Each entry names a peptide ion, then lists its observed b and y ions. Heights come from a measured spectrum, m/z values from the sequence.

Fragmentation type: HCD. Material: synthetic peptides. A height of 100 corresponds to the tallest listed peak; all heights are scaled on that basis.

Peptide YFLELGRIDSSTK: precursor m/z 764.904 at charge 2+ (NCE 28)
147.113;36 y1
248.160;34 y2
311.139;90 b2
335.193;15 y3
422.225;100 y4
424.223;26 b3
488.775;8 y9 2+
537.251;11 y5
553.266;29 b4
609.838;83 y11 2+
650.336;9 y6
666.350;8 b5
683.372;54 y12 2+
691.851;1 b12 2+
723.371;2 b6
806.437;5 y7
863.458;52 y8
879.472;9 b7
976.542;43 y9
992.556;9 b8
1105.585;50 y10
1107.583;81 b9
1194.615;12 b10
1218.669;54 y11
1281.647;22 b11
1382.695;24 b12

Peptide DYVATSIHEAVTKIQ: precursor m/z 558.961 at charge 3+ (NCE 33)
147.076;56 y1
260.160;34 y2
279.098;100 b2
378.166;17 b3
388.255;10 y3
449.203;2 b4
463.259;33 y8 2+
489.303;13 y4
519.801;7 y9 2+
563.317;12 y10 2+
588.372;6 y5
613.841;27 y11 2+
649.359;61 y12 2+
659.409;12 y6
698.893;34 y13 2+
780.425;2 y14 2+
788.451;10 y7
925.510;12 y8

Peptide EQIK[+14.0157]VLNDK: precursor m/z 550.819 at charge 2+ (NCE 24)
147.113;78 y1
258.108;44 b2
262.140;44 y2
371.193;11 b3
376.183;27 y3
422.269;16 y7 2+
486.298;100 y8 2+
489.267;22 y4
588.335;23 y5
612.372;18 b5
725.456;28 b6
730.446;39 y6
839.499;32 b7
843.530;49 y7
954.525;94 b8

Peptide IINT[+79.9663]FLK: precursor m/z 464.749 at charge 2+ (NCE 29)
147.113;28 y1
227.175;39 b2
260.197;13 y2
407.265;27 y3
702.322;85 y5
815.406;100 y6

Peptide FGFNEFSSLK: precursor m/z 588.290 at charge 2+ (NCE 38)
147.113;63 y1
205.097;100 b2
260.197;44 y2
347.229;60 y3
352.166;8 b3
434.261;84 y4
466.208;3 b4
581.329;60 y5
595.251;6 b5
710.372;31 y6
824.415;51 y7
971.483;17 y8
1028.505;39 y9

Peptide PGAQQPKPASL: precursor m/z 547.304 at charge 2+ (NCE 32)
132.102;9 y1
155.081;43 b2
219.134;27 y2
226.119;42 b3
290.171;5 y3
354.177;60 b4
387.224;99 y4
402.722;10 b8 2+
438.240;15 b9 2+
481.756;10 b10 2+
482.236;78 b5
515.319;13 y5
579.289;9 b6
612.372;100 y6
707.383;30 b7
740.430;8 y7
868.489;8 y8
875.473;12 b9
939.526;14 y9
962.505;6 b10
996.547;43 y10

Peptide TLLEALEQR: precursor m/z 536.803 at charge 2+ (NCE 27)
175.119;4 y1
215.139;100 b2
303.178;12 y2
328.223;16 b3
429.738;17 y7 2+
432.220;15 y3
457.266;5 b4
486.280;2 y8 2+
528.303;5 b5
545.304;19 y4
616.341;45 y5
745.384;50 y6
858.468;71 y7

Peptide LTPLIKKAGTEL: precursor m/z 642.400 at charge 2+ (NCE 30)
215.139;9 b2
425.276;2 b4
430.266;2 y8 2+
486.808;3 y9 2+
535.334;100 y10 2+
576.853;2 b11 2+
585.858;11 y11 2+
618.346;4 y6
746.441;8 y7
859.525;9 y8
972.609;2 y9
1069.662;11 y10

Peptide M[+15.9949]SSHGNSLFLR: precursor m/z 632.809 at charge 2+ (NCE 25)
175.119;35 y1
235.075;32 b2
288.203;9 y2
322.107;8 b3
435.271;13 y3
459.166;36 b4
472.259;72 y8 2+
515.775;74 y9 2+
516.187;11 b5
548.355;6 y4
559.291;19 y10 2+
630.230;7 b6
635.388;10 y5
717.262;4 b7
749.430;17 y6
806.452;100 y7
830.346;10 b8
943.511;53 y8
977.415;15 b9
1030.543;33 y9
1090.499;16 b10
1117.575;7 y10

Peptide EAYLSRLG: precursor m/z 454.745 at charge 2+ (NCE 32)
189.123;2 y2
201.087;10 b2
273.174;1 y5 2+
345.224;8 y3
354.706;2 y6 2+
364.150;2 b3
432.257;100 y4
545.341;77 y5
708.404;47 y6
779.441;7 y7

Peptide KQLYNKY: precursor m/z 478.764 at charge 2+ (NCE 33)
182.081;100 y1
257.161;18 b2
310.176;94 y2
370.245;29 b3
424.219;29 y3
533.308;12 b4
587.282;29 y4
647.351;24 b5
700.366;41 y5
775.446;18 b6
828.425;18 y6

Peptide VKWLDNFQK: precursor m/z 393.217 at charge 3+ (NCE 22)
147.113;9 y1
211.624;4 y3 2+
228.171;6 b2
268.645;3 y4 2+
275.171;8 y2
321.684;14 b5 2+
326.158;2 y5 2+
378.706;3 b6 2+
414.250;4 b3
422.240;24 y3
452.240;2 b7 2+
475.740;7 y7 2+
527.334;5 b4
536.283;29 y4
539.788;100 y8 2+
642.361;8 b5
651.310;16 y5
756.404;4 b6
764.394;6 y6
903.472;1 b7
950.473;6 y7